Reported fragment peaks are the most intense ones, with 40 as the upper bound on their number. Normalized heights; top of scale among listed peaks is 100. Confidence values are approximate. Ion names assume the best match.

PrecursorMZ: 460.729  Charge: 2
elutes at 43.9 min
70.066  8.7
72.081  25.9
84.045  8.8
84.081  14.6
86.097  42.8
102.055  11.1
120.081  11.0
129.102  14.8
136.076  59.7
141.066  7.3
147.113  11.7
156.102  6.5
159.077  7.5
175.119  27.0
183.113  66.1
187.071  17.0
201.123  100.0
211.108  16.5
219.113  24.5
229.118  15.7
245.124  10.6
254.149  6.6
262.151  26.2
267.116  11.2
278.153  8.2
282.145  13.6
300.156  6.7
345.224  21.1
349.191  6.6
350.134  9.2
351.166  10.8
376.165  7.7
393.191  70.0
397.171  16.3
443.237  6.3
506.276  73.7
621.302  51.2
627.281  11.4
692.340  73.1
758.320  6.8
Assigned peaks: 175.12 y1 +R, 262.15 y2 +S, 393.19 y3 +M, 506.28 y4 +I, 621.30 y5 +D, 692.34 y6 +A, 229.12 b2 +EV, 300.16 b3 +A, 245.12 y2-NH3, 376.17 y3-NH3, 211.11 b2-H2O, 282.15 b3-H2O, 397.17 b4-H2O, 102.06 a1, 201.12 a2, 159.08 int(AD-CO), 187.07 int(AD), 72.08 Imm-V, 84.05 Imm-E-H2O, 86.10 Imm-L/I
Top hit: EVADIMSR
Confidence in the match: 99%
Chemical formula: C37H65N11O14S
Theoretical neutral mass: 919.4433 Da
Species: Segatella baroniae
Measured neutral mass: 919.443 Da
Order not shown by the fragments: E1-V2

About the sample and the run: The origin of the sample is Segatella baroniae B14. Sample conditions: strain: B14; material: cells; medium: M2-B. Enzyme used for proteolysis: trypsin. Instrument: Q Exactive HF (fragmentation by HCD).